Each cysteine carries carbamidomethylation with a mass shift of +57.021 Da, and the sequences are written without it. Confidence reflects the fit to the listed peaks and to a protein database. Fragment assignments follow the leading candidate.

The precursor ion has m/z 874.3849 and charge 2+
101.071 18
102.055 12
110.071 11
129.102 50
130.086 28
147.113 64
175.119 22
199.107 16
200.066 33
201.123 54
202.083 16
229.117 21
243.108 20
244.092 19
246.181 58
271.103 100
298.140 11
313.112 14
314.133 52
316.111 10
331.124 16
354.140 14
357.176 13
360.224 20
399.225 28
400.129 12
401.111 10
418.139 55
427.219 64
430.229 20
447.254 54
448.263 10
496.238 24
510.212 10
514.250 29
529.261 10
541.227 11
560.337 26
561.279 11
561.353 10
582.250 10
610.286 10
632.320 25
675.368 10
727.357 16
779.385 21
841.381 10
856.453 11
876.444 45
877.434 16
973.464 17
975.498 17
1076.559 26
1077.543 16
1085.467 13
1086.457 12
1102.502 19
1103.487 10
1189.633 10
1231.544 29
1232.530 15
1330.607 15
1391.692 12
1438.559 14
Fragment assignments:
ion	m/z
imm. E	102.055
imm. H	110.071
y1-H2O	129.102
y1-NH3	130.086
y1	147.113
b2	200.066
a3	243.108
y2	246.181
b3	271.103
int EEG	316.111
b4-CH4SO	354.140
b4-H2O	400.129
b4-NH3	401.111
b4	418.139
y5	561.279
b6-CH4SO	582.250
y6	632.320
y7	779.385
y9	973.464
y10-NH3	1085.467
y10	1102.502
y11	1231.544
y12	1330.607
Suggested sequence: (fo)-GNAM(ox)VEEGHFAAEDVK
Posterior probability: 0.90
Modifications: formylation on the N-terminus and oxidation on M4
Molecular formula: C73H110N20O28S
Monoisotopic mass: 1746.7519 Da
Share of listed intensity explained: 43%
Protein: Spectrin alpha chain, non-erythrocytic 1 (SPTAN1, Q13813)
Position in protein: 847-862
Organism: Homo sapiens
Residues whose order the peaks leave open: G1-N2, G8-H9, A12-D14

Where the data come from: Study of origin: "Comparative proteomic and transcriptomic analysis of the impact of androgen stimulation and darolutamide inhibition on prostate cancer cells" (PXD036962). The sample derives from Homo sapiens. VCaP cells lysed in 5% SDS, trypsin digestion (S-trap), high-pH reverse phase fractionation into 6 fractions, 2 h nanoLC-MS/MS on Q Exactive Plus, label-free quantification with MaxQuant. Conditions of this sample: strain: VCaP; material: prostate cancer cell line. The digestion used trypsin. For these measurements the instrument was Q Exactive Plus and fragmentation was done by HCD.